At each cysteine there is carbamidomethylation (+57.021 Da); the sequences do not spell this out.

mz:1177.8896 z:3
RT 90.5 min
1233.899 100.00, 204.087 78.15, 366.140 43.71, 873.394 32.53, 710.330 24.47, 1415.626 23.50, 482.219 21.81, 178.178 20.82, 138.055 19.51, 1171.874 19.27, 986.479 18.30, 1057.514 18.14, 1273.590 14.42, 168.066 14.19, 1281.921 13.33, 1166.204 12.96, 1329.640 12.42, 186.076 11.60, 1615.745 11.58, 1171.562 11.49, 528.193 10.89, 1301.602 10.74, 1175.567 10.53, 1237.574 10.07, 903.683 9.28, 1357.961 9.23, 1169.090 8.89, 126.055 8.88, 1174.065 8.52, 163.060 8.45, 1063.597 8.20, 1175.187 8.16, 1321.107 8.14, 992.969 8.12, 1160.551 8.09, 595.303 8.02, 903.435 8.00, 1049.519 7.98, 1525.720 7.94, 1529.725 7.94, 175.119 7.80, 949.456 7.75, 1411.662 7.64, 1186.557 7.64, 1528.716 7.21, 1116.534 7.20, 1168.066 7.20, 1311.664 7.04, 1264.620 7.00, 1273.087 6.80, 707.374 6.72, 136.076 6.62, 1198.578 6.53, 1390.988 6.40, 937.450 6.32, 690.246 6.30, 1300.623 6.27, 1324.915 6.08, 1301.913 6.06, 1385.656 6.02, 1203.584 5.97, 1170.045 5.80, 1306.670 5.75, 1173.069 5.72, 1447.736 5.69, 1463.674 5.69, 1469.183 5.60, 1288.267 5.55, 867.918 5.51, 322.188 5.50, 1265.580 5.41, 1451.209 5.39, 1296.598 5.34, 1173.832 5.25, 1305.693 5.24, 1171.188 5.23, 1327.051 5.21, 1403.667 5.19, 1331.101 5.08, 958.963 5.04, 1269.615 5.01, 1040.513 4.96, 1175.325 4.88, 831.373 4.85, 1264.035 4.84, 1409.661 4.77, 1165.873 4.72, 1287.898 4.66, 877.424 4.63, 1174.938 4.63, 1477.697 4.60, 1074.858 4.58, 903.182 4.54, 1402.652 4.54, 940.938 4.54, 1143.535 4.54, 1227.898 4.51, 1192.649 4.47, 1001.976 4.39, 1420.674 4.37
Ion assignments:
136.076: Y immonium
175.119: y1
873.394: y15++
992.969: y18-H2O++
1001.976: y18++
1057.514: y9-H2O
1171.874: precursor-H2O+++
1198.578: b11
1385.656: y11
1529.725: b14
Ranking:
  YTVPLPSPVQ(+0.98)DSEN(+0.98)LSGESGSFYEGTDDKVRR, 25%
  YTVPLPSPVQDSEN(+0.98)LSGESGSFYEGTDDKVRR via the M+1 peak, 10%
  another sequence or form, 65%
A deamidated peptide is hard to tell from a heavier isotope of the unmodified one.

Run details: Recorded for this sample: organism: Mus musculus; material: brain; treatment: sialidase. The proteins underwent trypsin digestion. Measured on Orbitrap Fusion Lumos (HCD).